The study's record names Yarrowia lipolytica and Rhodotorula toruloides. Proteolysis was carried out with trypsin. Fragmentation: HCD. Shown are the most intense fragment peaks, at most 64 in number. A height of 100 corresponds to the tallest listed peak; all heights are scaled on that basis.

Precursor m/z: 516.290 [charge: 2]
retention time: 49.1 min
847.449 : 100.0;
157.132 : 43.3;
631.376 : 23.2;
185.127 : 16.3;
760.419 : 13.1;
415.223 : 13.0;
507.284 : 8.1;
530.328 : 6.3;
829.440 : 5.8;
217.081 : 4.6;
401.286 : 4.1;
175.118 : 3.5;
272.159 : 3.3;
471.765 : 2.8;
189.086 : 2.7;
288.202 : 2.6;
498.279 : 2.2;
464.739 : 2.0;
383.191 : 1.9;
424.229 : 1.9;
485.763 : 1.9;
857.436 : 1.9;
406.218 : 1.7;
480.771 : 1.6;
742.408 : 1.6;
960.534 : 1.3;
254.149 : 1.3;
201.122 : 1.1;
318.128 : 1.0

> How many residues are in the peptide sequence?
Its length is 9 residues.

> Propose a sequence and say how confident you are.
ALSETELLR - high

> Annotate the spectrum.
157.132	a2
175.118	y1
185.127	b2
189.086	SE-CO internal
201.122	LS internal
217.081	SE internal
254.149	b3-H2O
272.159	b3
288.202	y2
318.128	SET internal
383.191	b4-H2O
401.286	y3
415.223	y7-H2O^2
424.229	y7^2
471.765	y8-H2O^2
480.771	y8^2
507.284	precursor-H2O^2
530.328	y4
631.376	y5
742.408	y6-H2O
760.419	y6
829.440	y7-H2O
847.449	y7
960.534	y8

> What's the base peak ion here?
m/z 847.449 is identified as y7, representing the last 7 residues (SETELLR), charge 1+.

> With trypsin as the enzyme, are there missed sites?
None were missed.

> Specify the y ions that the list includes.
y1, y2, y3, y4, y5, y6, y7 and y8.

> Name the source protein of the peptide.
glycine dehydrogenase (aminomethyl-transferring) (RHTO0S_05e06458g, A0A061B115, Rhodotorula toruloides), residues 117 to 125 (not unique: other genes encoding it, 3).